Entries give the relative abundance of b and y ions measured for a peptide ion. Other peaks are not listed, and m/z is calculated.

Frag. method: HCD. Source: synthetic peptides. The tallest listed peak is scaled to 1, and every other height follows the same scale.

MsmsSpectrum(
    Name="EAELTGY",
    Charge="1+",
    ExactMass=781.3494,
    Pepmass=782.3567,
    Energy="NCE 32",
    mz=np.array([182.08,201.09,239.10,330.13,340.15,443.21,453.23,544.26,601.28]),
    ab=np.array([0.22,0.48,0.23,1.00,0.21,0.12,0.06,0.06,0.04]),
    annotation=["y1","b2","y2","b3","y3","b4","y4","b5","b6"]
)

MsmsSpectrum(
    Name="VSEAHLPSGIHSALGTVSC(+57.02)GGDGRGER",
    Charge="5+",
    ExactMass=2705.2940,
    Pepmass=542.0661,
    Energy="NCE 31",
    mz=np.array([175.12,187.11,287.66,321.81,350.82,361.18,373.68,402.19,482.21,524.25,525.72,564.79,572.60,574.31,575.26,608.31,625.78,635.32,637.33,643.83,654.29,658.31,690.66,700.37,710.83,728.36,728.88,746.35,779.40,789.87,821.42,858.40,991.52]),
    ab=np.array([0.08,0.06,0.27,0.03,0.03,0.02,0.04,0.35,0.39,0.11,1.00,0.05,0.06,0.04,0.10,0.09,0.04,0.06,0.14,0.14,0.16,0.04,0.21,0.09,0.09,0.06,0.16,0.09,0.12,0.16,0.02,0.04,0.03]),
    annotation=["y1","b2","y5++","y9+++","y10+++","y3","y7++","y8++","y9++","b5","y10++","b11++","y17+++","y5","y11++","b12++","y12++","b19+++","b6","b13++","y13++","y20+++","y21+++","b14++","y14++","y22+++","b15++","y7","b16++","y16++","b8","y17++","b10"]
)

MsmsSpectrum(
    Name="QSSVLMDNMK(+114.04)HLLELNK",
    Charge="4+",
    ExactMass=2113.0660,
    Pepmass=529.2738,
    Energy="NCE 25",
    mz=np.array([147.11,216.10,261.16,374.24,402.20,433.76,451.92,490.26,503.28,515.28,533.94,554.83,571.63,604.66,616.37,620.35,633.67,656.66,662.68,677.37,729.45,734.88,800.40,856.94]),
    ab=np.array([0.10,0.08,0.08,0.07,0.15,0.05,0.06,0.18,0.17,0.32,0.54,0.19,1.00,0.09,0.20,0.15,0.09,0.05,0.14,0.29,0.10,0.99,0.79,0.33]),
    annotation=["y1","b2","y2","y3","b4","y7++","y10+++","y11+++","y4","b5","y12+++","y8++","y13+++","y14+++","y5","y9++","y15+++","b16+++","y16+++","y10++","y6","y11++","y12++","y13++"]
)

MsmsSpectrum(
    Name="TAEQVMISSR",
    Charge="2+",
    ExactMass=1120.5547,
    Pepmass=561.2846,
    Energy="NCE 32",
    mz=np.array([173.09,175.12,262.15,297.16,302.13,349.18,410.72,430.19,462.27,475.24,529.26,593.31,660.30,692.38,820.43,860.42,949.48,1020.51]),
    ab=np.array([0.57,0.09,0.06,0.02,0.13,0.42,0.01,0.13,0.38,0.01,0.08,1.00,0.02,0.75,0.50,0.04,0.45,0.04]),
    annotation=["b2","y1","y2","y5++","b3","y3","y7++","b4","y4","y8++","b5","y5","b6","y6","y7","b8","y8","y9"]
)

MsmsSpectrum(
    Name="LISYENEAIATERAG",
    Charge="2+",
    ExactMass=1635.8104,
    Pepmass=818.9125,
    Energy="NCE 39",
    mz=np.array([227.18,303.18,314.21,432.22,533.27,604.30,606.31,717.39,788.43,917.47,1031.51,1160.55,1323.62,1410.65]),
    ab=np.array([0.66,0.49,0.23,0.20,0.36,1.00,0.04,0.61,0.95,0.32,0.68,0.52,0.26,0.82]),
    annotation=["b2","y3","b3","y4","y5","y6","b5","y7","y8","y9","y10","y11","y12","y13"]
)

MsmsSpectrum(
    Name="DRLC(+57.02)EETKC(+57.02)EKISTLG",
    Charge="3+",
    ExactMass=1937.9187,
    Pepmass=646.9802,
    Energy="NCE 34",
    mz=np.array([189.12,272.14,273.13,290.17,337.65,377.20,385.22,402.17,452.70,454.23,518.28,545.25,596.76,618.38,633.32,661.28,674.29,725.33,747.42,781.87,803.34,825.38,875.91,904.38,907.46,1032.48]),
    ab=np.array([1.00,0.24,0.06,0.08,0.06,0.04,0.26,0.05,0.06,0.08,0.09,0.42,0.21,0.08,0.08,0.41,0.64,0.43,0.08,0.31,0.82,0.15,0.11,0.46,0.15,0.25]),
    annotation=["y2","b2","b4++","y3","b5++","y4","b3","b6++","b7++","y8++","y9++","b4","b9++","y6","y11++","b10++","b5","b11++","y7","b12++","b6","b13++","b14++","b7","y8","b8"]
)

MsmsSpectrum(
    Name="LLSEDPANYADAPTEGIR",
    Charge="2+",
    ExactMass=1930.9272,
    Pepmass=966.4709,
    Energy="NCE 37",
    mz=np.array([175.12,227.18,288.20,314.21,345.22,474.27,558.28,575.31,672.37,687.84,743.40,840.41,858.43,929.47,1092.53,1189.54,1206.57,1260.57,1277.61,1357.63,1374.66,1489.69,1705.77]),
    ab=np.array([0.15,0.23,0.01,0.06,0.26,0.04,0.04,0.02,0.38,0.01,1.00,0.02,0.23,0.29,0.20,0.04,0.14,0.01,0.08,0.03,0.33,0.03,0.02]),
    annotation=["y1","b2","y2","b3","y3","y4","b5","y5","y6","y13++","y7","b8","y8","y9","y10","b11","y11","b12","y12","b13","y13","y14","y16"]
)

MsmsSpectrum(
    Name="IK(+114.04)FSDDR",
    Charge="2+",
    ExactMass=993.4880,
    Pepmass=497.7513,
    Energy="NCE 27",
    mz=np.array([175.12,290.15,356.23,405.17,441.21,492.20,503.30,639.27,705.36,820.38,881.41]),
    ab=np.array([0.09,0.32,0.15,0.02,0.29,0.15,0.05,1.00,0.10,0.02,0.21]),
    annotation=["y1","y2","b2","y3","y6++","y4","b3","y5","b5","b6","y6"]
)

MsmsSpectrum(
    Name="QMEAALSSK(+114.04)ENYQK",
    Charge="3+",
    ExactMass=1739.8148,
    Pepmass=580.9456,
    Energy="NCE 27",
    mz=np.array([147.11,260.11,275.17,389.15,438.23,460.19,462.23,505.75,531.22,549.26,552.28,605.81,641.33,644.31,676.84,681.32,731.34,733.83,741.37,806.89,818.37,923.46,1010.49,1097.52,1210.61]),
    ab=np.array([0.42,0.11,0.21,0.06,0.24,0.05,0.34,0.57,0.16,1.00,0.49,0.57,0.54,0.10,0.43,0.91,0.05,0.04,0.41,0.11,0.03,0.35,0.47,0.78,0.13]),
    annotation=["y1","b2","y2","b3","y3","b4","y6++","y7++","b5","y8++","y4","y9++","y10++","b6","y11++","y5","b7","b12++","y12++","y13++","b8","y6","y7","y8","y9"]
)

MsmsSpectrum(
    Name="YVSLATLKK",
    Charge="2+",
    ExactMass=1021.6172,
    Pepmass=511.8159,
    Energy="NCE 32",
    mz=np.array([147.11,263.14,275.21,350.17,380.75,388.29,430.28,489.34,560.38,673.46,760.49,859.56]),
    ab=np.array([0.03,0.22,0.08,0.05,0.04,0.03,0.03,0.06,0.14,0.08,1.00,0.11]),
    annotation=["y1","b2","y2","b3","y7++","y3","y8++","y4","y5","y6","y7","y8"]
)

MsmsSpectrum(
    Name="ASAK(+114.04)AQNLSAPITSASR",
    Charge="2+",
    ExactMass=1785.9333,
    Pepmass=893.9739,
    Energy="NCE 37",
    mz=np.array([159.08,175.12,262.15,333.19,420.22,472.25,521.27,543.29,634.35,671.35,731.40,785.39,802.44,889.47,1002.56,1116.60,1244.66,1315.70]),
    ab=np.array([0.05,0.19,0.07,0.07,0.18,0.20,0.27,0.07,0.05,0.06,0.82,0.06,0.38,1.00,0.49,0.65,0.60,0.84]),
    annotation=["b2","y1","y2","y3","y4","b4","y5","b5","y6","b6","y7","b7","y8","y9","y10","y11","y12","y13"]
)

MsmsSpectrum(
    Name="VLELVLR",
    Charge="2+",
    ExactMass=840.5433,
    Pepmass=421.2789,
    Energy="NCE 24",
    mz=np.array([175.12,213.16,288.20,342.20,371.74,387.27,455.29,500.36,629.40,742.48]),
    ab=np.array([0.04,0.28,0.05,0.06,0.03,0.09,0.01,0.25,1.00,0.21]),
    annotation=["y1","b2","y2","b3","y6++","y3","b4","y4","y5","y6"]
)

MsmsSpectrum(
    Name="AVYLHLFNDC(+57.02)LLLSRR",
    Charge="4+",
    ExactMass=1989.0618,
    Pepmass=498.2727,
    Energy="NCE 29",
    mz=np.array([171.11,175.12,418.25,459.27,515.28,516.78,531.34,552.97,573.81,584.32,607.33,640.35,647.34,697.40,703.88,772.41,828.95,910.49]),
    ab=np.array([0.14,0.04,0.01,0.12,0.80,0.03,0.01,0.17,0.11,0.03,1.00,0.17,0.41,0.03,0.55,0.35,0.03,0.02]),
    annotation=["b2","y1","y3","y7++","y12+++","y8++","y4","y13+++","y9++","b5","y14+++","y15+++","y10++","b6","y11++","y12++","y13++","y14++"]
)

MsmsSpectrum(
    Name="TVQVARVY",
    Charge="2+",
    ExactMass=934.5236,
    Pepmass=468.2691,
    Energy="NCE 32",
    mz=np.array([182.08,201.12,281.15,329.18,368.21,437.25,508.29,607.36,655.39,735.41,834.48]),
    ab=np.array([0.09,0.16,0.02,0.07,0.01,0.05,0.27,0.35,0.02,1.00,0.02]),
    annotation=["y1","b2","y2","b3","y6++","y3","y4","y5","b6","y6","y7"]
)